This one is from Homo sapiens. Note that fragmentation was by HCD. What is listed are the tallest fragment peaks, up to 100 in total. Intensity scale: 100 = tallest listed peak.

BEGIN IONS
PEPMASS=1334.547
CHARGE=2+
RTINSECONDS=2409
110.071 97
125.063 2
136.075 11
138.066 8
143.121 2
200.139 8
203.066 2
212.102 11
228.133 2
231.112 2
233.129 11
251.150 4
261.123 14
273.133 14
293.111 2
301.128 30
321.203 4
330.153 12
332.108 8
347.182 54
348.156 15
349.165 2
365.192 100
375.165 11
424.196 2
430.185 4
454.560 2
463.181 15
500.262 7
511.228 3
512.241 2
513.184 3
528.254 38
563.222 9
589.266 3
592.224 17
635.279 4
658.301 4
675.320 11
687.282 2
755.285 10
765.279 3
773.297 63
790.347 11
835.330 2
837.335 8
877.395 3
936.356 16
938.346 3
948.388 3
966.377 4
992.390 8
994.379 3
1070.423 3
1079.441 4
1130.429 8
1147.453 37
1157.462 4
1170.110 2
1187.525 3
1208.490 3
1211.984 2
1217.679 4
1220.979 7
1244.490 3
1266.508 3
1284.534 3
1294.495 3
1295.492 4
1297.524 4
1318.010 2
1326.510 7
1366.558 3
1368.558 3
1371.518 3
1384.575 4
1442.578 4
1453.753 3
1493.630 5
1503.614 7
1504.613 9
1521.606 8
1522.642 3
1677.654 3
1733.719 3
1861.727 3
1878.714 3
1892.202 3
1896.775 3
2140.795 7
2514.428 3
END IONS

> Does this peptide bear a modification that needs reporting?
Yes, the following: deamidation on N6.

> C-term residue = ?
That is tyrosine (Y).

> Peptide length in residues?
Number of residues: 22.

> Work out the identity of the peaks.
ion	m/z
imm(H)	110.071
imm(Y)	136.075
a2	200.139
internal N(deam)S	203.066
internal PN	212.102
b2	228.133
internal YP-CO	233.129
internal LH	251.150
internal YP	261.123
internal HY-CO	273.133
y2-H2O	293.111
internal HY	301.128
internal SDE	332.108
b3-H2O	347.182
internal PYS	348.156
b3	365.192
internal PNY	375.165
internal PYSD	463.181
a4	500.262
b4-NH3	511.228
y4	513.184
b4	528.254
internal HYFN(deam)	563.222
internal PYSDE	592.224
internal PNYPY	635.279
b5-NH3	658.301
b5	675.320
y6-H2O	755.285
y6	773.297
b6	790.347
b7	877.395
y7	936.356
b16 2+	948.388
b9	1079.441
y9-NH3	1130.429
y9	1147.453
b10-H2O	1208.490
y20-H2O 2+	1211.984
y20 2+	1220.979
y10-H2O	1266.508
b11	1297.524
b12-H2O	1366.558
b12	1384.575
y12	1442.578
b13-H2O	1503.614
b13-NH3	1504.613
y16-NH3	1861.727
y16	1878.714

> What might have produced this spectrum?
NLHYFN(deam)SDSFASHPNYPYSDEY
Conf.: near certain

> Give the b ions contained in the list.
b2, b3, b4, b5, b6, b7, b9, b11, b12 and b16.

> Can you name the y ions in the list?
y4, y6, y7, y9, y12, y16 and y20.

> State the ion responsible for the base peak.
It is b3 at m/z 365.192: the first 3 residues (NLH), charge 1+.